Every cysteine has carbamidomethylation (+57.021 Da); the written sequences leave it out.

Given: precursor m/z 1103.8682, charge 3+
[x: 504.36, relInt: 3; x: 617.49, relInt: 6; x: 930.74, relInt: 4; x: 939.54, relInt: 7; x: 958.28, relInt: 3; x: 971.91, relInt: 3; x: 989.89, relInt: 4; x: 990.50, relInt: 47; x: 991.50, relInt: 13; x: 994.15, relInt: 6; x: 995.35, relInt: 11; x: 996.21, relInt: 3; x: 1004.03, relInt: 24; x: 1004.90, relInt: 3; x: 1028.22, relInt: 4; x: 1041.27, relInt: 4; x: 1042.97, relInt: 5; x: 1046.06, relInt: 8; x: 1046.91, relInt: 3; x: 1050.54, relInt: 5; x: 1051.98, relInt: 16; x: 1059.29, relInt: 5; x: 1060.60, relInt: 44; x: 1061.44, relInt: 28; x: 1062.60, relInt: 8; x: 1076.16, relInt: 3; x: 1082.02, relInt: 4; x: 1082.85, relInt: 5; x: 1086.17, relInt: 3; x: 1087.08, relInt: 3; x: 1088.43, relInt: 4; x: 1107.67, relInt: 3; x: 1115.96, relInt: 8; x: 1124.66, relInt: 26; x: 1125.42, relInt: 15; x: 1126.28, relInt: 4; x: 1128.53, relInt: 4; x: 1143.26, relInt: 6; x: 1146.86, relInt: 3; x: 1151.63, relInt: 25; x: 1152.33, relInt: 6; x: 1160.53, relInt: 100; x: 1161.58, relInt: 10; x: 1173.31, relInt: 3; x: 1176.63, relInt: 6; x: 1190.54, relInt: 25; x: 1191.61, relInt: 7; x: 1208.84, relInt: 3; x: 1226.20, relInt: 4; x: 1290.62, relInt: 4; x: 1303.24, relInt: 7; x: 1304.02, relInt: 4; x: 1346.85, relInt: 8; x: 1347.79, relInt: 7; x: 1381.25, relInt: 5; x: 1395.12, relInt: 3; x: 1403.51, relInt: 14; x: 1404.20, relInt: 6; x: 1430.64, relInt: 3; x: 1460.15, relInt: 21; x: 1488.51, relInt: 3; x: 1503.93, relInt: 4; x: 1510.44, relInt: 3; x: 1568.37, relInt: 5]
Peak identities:
1160.53	b20(2+)
990.50	y8
1060.60	b18(2+)
1124.66	b19(2+)
1151.63	b20-18(2+)
1190.54	y10
1004.03	b17(2+)
1460.15	b25(2+)
1403.51	b24(2+)
991.50	y8 13C
995.35	b17-17(2+) or b17-18(2+)
1115.96	b19-18(2+)
1346.85	b23(2+)
1191.61	y10 13C
939.54	b16(2+)
1176.63	y20(2+)
1381.25	y23(2+)
1059.29	b9
1568.37	b27(2+)
1226.20	y21(2+)
1488.51	y25(2+)
1173.31	b10
958.28	b8
1208.84	b21(2+)
504.36	y4
Proposed sequence: GYLSQYM(+15.99)VTNNDKM(+15.99)EAELEAPYILITDR
Probability: 99%
Modified residues: oxidation on M7 and oxidation on M14
Chemical formula: C144H225N35O50S2
Precursor mass error: +7.5 ppm
Explained intensity: 65%
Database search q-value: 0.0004
Source protein: Chaperonin GroEL (groEL, A0A2T5I8C0)
Position in protein: 196-223
Organism: Trichococcus patagoniensis
Observed mass: 3308.583 Da
Order not shown by the fragments: G1-L3, S4-Q5, Y6-M7, N11-A16, Y22-I23, T26-D27

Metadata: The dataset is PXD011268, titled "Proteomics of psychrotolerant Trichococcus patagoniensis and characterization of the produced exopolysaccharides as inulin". Sample: Trichococcus patagoniensis. Experimental condition: strain: DSM 18806T; material: cells; treatment: growth at 0 °C; extract: French press lysate, in-gel tryptic digest; fraction: gel slice b. Digestion was done with trypsin. Instrument = LTQ Orbitrap; fragmentation = CID. Low-resolution MS/MS; allow 0.5 m/z on fragment masses.